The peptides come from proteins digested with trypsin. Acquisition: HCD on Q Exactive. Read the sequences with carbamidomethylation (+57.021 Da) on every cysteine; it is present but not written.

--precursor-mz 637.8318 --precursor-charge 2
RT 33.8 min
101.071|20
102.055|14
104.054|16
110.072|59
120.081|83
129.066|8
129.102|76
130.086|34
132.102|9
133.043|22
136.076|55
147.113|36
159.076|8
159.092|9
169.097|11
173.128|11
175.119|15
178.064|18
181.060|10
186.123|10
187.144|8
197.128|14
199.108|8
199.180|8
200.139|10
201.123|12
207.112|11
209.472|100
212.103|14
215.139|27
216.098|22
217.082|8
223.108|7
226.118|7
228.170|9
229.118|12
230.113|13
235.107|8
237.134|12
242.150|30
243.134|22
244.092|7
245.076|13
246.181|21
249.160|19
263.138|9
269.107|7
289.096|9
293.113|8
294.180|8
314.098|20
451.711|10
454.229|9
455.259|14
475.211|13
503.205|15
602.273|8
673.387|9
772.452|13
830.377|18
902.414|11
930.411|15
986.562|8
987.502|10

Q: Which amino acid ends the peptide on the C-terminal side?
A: K (lysine).

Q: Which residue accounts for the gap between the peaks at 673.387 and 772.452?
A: The two peaks differ by 99.065; this matches valine (V), residue mass 99.068.

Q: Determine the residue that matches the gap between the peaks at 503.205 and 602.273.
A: Observed 99.068, residue mass 99.068, matched to valine (V).

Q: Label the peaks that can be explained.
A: 147.113 y1 | 246.181 y2 | 673.387 y6 | 772.452 y7 | 455.259 y8++ | 235.107 b2 | 503.205 b4 | 602.273 b5 | 930.411 b8 | 129.102 y1-H2O | 130.086 y1-NH3 | 228.170 y2-H2O | 207.112 a2 | 475.211 a4 | 902.414 a8 | 104.054 imm. M | 110.072 imm. H | 120.081 imm. F

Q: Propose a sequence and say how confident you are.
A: {"FSMHVVDNVVK": "99%"}